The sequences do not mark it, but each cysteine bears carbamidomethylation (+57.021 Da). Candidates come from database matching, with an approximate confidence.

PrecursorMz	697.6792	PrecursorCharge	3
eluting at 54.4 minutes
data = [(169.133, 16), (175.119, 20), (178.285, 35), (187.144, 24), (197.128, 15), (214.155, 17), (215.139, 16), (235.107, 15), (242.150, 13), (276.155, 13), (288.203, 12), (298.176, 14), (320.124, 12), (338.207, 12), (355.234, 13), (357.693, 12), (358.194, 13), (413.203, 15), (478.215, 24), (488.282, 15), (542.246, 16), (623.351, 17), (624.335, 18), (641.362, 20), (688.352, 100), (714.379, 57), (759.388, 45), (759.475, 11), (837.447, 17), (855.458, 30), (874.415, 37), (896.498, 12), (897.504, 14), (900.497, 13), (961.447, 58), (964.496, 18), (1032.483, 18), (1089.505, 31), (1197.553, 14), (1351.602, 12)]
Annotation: 276.155 (y2); 478.215 (y4); 688.352 (y6); 759.388 (y7); 874.415 (y8); 961.447 (y9); 1032.483 (y10); 1089.505 (y11); 1351.602 (y13); 242.150 (b2); 355.234 (b3); 641.362 (b6); 855.458 (b8); 338.207 (b3-NH3); 623.351 (b6-H2O); 624.335 (b6-NH3); 837.447 (b8-H2O); 214.155 (a2); 298.176 (PLS internal); 320.124 (DFG internal); 413.203 (PLSD internal); 542.246 (PLSDE internal)
Assignment: QIIANTVDFGASDAPLSDEK
How sure: high
Modified residues: none; Elemental formula: C90H143N23O34; Monoisotopic mass: 2090.0168 Da; Share of listed intensity explained: 63%; Cleavages seen: 13 of 19; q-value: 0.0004; Protein match: Phosphate-binding protein PstS (pstS, P0AG82); Measured neutral mass: 2090.016 Da; Order not shown by the fragments: Q1-I2, A4-T6, P15-L16, S17-D18, E19-K20

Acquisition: This one is from Escherichia coli. Recorded for this sample: run type: fraction series; strain: K12; material: affinity pull-down eluate from cell lysate; genotype: SPA-tagged yacL; treatment: anti-FLAG pull-down, bait YacL; extract: sulfo-SDA crosslinked tryptic peptides, peptide size exclusion fraction; fraction: SEC fraction 09. Digestion of the proteins employed trypsin. Mass spectrometer used: Orbitrap Fusion Lumos.